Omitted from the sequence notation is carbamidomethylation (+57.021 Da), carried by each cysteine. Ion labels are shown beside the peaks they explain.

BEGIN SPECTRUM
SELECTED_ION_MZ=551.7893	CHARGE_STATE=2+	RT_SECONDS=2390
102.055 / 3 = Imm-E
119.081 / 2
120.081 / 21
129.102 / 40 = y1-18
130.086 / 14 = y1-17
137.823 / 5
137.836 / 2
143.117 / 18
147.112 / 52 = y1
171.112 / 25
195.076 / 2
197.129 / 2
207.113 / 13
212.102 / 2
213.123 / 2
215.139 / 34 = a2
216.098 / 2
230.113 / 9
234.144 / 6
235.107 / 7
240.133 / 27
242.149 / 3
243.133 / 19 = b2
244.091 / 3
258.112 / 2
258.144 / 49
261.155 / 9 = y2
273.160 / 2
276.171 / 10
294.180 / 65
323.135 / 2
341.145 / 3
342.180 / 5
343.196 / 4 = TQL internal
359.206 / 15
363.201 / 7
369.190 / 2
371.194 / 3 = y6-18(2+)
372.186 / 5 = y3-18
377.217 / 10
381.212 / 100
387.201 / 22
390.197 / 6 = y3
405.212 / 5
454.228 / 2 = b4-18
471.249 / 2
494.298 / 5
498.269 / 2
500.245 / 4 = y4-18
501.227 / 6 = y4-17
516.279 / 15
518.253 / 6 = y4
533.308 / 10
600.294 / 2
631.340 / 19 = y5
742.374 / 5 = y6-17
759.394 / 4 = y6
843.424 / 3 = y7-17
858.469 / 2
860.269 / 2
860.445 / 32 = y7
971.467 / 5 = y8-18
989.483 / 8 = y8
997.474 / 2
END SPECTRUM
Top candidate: LETQLQENK
Estimated probability: 99%
Calculated monoisotopic mass: 1101.5666 Da; Error: -2.3 ppm; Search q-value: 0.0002; Order not fixed by the main ion series: none

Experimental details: Enzymatic digestion was performed using trypsin. The fragmentation method was HCD.